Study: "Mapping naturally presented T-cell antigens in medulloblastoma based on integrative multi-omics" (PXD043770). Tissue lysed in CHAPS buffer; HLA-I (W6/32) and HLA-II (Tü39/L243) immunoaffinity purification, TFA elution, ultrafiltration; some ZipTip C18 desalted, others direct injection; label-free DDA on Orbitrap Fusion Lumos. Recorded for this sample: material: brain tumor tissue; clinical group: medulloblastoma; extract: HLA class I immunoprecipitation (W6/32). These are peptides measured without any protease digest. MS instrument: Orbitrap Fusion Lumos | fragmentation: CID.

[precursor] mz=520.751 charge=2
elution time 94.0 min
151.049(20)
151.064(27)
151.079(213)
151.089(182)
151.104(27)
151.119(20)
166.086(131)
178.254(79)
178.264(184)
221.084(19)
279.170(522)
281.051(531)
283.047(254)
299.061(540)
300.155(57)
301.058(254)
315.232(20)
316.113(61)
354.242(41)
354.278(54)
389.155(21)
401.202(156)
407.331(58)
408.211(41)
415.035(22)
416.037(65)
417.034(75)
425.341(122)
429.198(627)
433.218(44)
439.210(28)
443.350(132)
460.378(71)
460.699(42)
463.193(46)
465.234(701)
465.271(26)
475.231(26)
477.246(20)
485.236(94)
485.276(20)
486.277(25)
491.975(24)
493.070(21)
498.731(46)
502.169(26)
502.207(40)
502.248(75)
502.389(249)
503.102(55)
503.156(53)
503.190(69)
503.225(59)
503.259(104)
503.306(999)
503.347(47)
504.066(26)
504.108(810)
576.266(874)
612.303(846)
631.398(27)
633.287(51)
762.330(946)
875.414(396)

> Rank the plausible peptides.
AEDIFGELF
Posterior probability: 99%

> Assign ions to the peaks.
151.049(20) [?]
151.064(27) [?]
151.079(213) [?]
151.089(182) [?]
151.104(27) [?]
151.119(20) [?]
166.086(131) [y1]
178.254(79) [?]
178.264(184) [?]
221.084(19) [?]
279.170(522) [y2]
281.051(531) [?]
283.047(254) [?]
299.061(540) [?]
300.155(57) [internal-GEL]
301.058(254) [?]
315.232(20) [?]
316.113(61) [b3]
354.242(41) [?]
354.278(54) [?]
389.155(21) [?]
401.202(156) [a4]
407.331(58) [?]
408.211(41) [y3]
415.035(22) [?]
416.037(65) [?]
417.034(75) [?]
425.341(122) [?]
429.198(627) [b4]
433.218(44) [?]
439.210(28) [?]
443.350(132) [?]
460.378(71) [?]
460.699(42) [?]
463.193(46) [?]
465.234(701) [y4]
465.271(26) [?]
475.231(26) [?]
477.246(20) [?]
485.236(94) [?]
485.276(20) [?]
486.277(25) [?]
491.975(24) [?]
493.070(21) [?]
498.731(46) [?]
502.169(26) [?]
502.207(40) [?]
502.248(75) [?]
502.389(249) [?]
503.102(55) [?]
503.156(53) [?]
503.190(69) [?]
503.225(59) [?]
503.259(104) [?]
503.306(999) [?]
503.347(47) [?]
504.066(26) [?]
504.108(810) [?]
576.266(874) [b5]
612.303(846) [y5]
631.398(27) [?]
633.287(51) [b6]
762.330(946) [b7]
875.414(396) [b8]